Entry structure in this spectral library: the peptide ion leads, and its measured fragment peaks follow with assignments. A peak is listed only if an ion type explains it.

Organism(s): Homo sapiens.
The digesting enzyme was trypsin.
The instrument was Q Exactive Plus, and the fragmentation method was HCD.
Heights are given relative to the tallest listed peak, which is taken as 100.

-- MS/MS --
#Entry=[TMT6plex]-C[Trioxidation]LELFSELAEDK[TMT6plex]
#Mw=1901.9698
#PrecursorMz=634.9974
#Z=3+
mass/charge | Relative intensity | Annotation
---: | ---: | ---:
120.08 | 43 | immonium F
157.13 | 5 | int LA-28
173.09 | 2 | int AE-28
185.13 | 5 | int LA
189.09 | 2 | int SE-28
199.07 | 12 | int SE-18
201.09 | 4 | int AE
217.08 | 11 | int SE
230.17 | 28 | whole tag
330.16 | 3 | int SEL
376.27 | 41 | y1
381.16 | 35 | b1
491.30 | 44 | y2
494.25 | 35 | b2
595.29 | 16 | a3
602.33 | 3 | y3-18
620.34 | 41 | y3
623.29 | 100 | b3
673.37 | 3 | y4-18
691.38 | 46 | y4
708.38 | 2 | a4
718.36 | 5 | b4-18
736.37 | 51 | b4
804.46 | 10 | y5
883.44 | 2 | b5
1020.53 | 2 | y7
Conf.: 90%

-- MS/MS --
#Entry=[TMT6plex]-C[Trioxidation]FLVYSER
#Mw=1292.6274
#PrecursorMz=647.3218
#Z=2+
mass/charge | Relative intensity | Annotation
---: | ---: | ---:
120.08 | 22 | immonium F
136.08 | 23 | immonium Y
158.09 | 18 | y1-17
175.12 | 74 | y1
189.09 | 5 | int SE-28
217.08 | 10 | int SE
230.17 | 71 | whole tag
233.16 | 5 | int FL-28
261.16 | 5 | int FL
287.13 | 10 | y2-17
304.16 | 15 | y2
360.23 | 5 | int FLV
374.16 | 16 | y3-17
381.16 | 96 | b1
391.19 | 41 | y3
500.24 | 8 | a2
528.23 | 89 | b2
536.25 | 7 | y4-18
537.23 | 16 | y4-17
554.25 | 100 | y4
613.32 | 9 | a3
641.32 | 9 | b3
653.32 | 75 | y5
766.41 | 39 | y6
895.46 | 4 | y7-18
913.47 | 68 | y7
Conf.: 90%

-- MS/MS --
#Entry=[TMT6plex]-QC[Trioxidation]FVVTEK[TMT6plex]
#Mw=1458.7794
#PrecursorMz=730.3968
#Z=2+
mass/charge | Relative intensity | Annotation
---: | ---: | ---:
120.08 | 4 | immonium F
230.17 | 67 | whole tag
330.23 | 10 | a1
358.23 | 43 | b1
376.27 | 62 | y1
487.31 | 11 | y2-18
505.32 | 26 | y2
509.22 | 36 | b2
606.36 | 65 | y3
628.29 | 18 | a3
656.29 | 10 | b3
687.42 | 5 | y4-18
705.43 | 82 | y4
786.49 | 5 | y5-18
804.50 | 100 | y5
951.57 | 29 | y6
Conf.: 90%

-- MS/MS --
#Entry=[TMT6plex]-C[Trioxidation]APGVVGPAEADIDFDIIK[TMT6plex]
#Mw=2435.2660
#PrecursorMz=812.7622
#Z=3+
mass/charge | Relative intensity | Annotation
---: | ---: | ---:
120.08 | 15 | immonium F
141.10 | 5 | int AP-28
155.08 | 12 | int PG
169.10 | 13 | int AP
201.09 | 5 | int AE
201.12 | 6 | int DI-28
226.12 | 20 | int APG
229.12 | 5 | int DI
230.17 | 50 | whole tag
254.15 | 6 | int PGV
263.10 | 5 | int DF
298.14 | 15 | int PAE
325.19 | 6 | int APGV
355.16 | 14 | int GPAE
376.27 | 85 | y1
378.13 | 6 | int DFD
381.16 | 39 | b1
452.20 | 100 | b2
484.20 | 13 | int PAEAD
489.36 | 70 | y2
491.21 | 4 | int DIDF
602.44 | 31 | y3
606.27 | 19 | b4
677.35 | 26 | a5
705.34 | 36 | b5
717.47 | 30 | y4
804.41 | 15 | b6
861.43 | 11 | b7
864.54 | 22 | y5
979.56 | 37 | y6
1092.65 | 6 | y7
1207.68 | 6 | y8
1278.71 | 4 | y9
Conf.: 90%